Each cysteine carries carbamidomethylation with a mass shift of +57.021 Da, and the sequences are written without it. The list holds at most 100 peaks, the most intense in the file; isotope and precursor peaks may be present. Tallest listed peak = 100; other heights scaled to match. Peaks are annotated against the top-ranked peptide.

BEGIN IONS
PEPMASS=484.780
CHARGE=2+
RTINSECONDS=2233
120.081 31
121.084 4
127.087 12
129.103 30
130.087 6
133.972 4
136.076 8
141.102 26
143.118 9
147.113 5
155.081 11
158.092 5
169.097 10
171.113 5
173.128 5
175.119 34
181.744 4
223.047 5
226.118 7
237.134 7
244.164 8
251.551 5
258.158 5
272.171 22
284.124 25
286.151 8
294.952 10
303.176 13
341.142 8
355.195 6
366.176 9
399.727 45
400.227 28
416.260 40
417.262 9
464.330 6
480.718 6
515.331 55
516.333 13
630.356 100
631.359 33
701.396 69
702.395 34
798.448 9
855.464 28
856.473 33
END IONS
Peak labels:
| m/z | ion |
|---|---|
| 127.09 | internal GP-CO |
| 141.10 | internal PA-CO |
| 143.12 | a2 |
| 155.08 | internal GP |
| 158.09 | y1-NH3 |
| 169.10 | internal PA |
| 171.11 | b2 |
| 175.12 | y1 |
| 226.12 | internal GPA |
| 284.12 | internal PAD |
| 286.15 | y2-NH3 |
| 303.18 | y2 |
| 399.73 | y7^2 |
| 400.23 | y7^2+i |
| 416.26 | y3 |
| 417.26 | y3+i |
| 515.33 | y4 |
| 516.33 | y4+i |
| 630.36 | y5 |
| 631.36 | y5+i |
| 701.40 | y6 |
| 702.40 | y6+i |
| 798.45 | y7 |
| 855.46 | y8 |
Best match: IGPADVIQR
Chance of being right: 99%
Formula: C42H73N13O13 | From protein: Probable imidazolonepropionase (AMDHD1, Q96NU7) | Protein positions: 53-61 | Precursor neutral mass: 967.545 Da | Order not shown by the fragments: none

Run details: Species sampled: Homo sapiens. Fragmentation by HCD.